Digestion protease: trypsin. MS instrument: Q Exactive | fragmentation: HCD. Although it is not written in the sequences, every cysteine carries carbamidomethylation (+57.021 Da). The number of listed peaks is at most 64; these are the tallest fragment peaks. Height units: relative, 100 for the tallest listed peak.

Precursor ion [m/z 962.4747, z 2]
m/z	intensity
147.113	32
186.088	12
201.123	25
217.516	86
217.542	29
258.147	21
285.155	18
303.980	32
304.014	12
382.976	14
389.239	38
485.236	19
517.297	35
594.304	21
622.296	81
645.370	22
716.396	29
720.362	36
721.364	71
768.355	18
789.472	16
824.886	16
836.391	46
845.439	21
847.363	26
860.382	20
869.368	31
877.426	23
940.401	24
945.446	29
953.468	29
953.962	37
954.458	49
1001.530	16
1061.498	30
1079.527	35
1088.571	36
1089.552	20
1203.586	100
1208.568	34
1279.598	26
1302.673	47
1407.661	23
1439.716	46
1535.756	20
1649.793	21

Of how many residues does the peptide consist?
A total of 18 residues.

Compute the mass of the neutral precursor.
Using (m/z − 1.00728) × 2, the mass is 1922.935 Da.

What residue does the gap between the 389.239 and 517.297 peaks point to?
Measured gap 128.058 versus residue mass 128.059: a match to glutamine (Q).

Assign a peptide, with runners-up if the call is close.
VANAEHVDSGVEAQQLEK - 99%

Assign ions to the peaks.
147.113 is y1, 186.088 is internal AN, 258.147 is y2-H2O, 285.155 is b3, 389.239 is y3, 485.236 is b5, 517.297 is y4, 594.304 is a6, 622.296 is b6, 716.396 is y6, 720.362 is y13^2, 721.364 is b7, 768.355 is b15^2, 836.391 is b8, 845.439 is y7, 877.426 is y16^2, 953.468 is precursor-H2O^2, 953.962 is precursor-NH3^2, 954.458 is precursor-NH3^2+i, 1001.530 is y9, 1061.498 is b11-H2O, 1079.527 is b11, 1088.571 is y10, 1203.586 is y11, 1208.568 is b12, 1279.598 is b13, 1302.673 is y12, 1407.661 is b14, 1439.716 is y13

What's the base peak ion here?
m/z 1203.586 is identified as y11, representing the last 11 residues (DSGVEAQQLEK), charge 1+.

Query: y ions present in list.
y1, y3, y4, y6, y7, y9, y10, y11, y12, y13 and y16.

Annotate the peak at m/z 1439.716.
You are looking at y13 at m/z 1439.716, which corresponds to the last 13 residues (HVDSGVEAQQLEK), charge 1+.

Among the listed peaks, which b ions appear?
b3, b5, b6, b7, b8, b11, b12, b13, b14 and b15.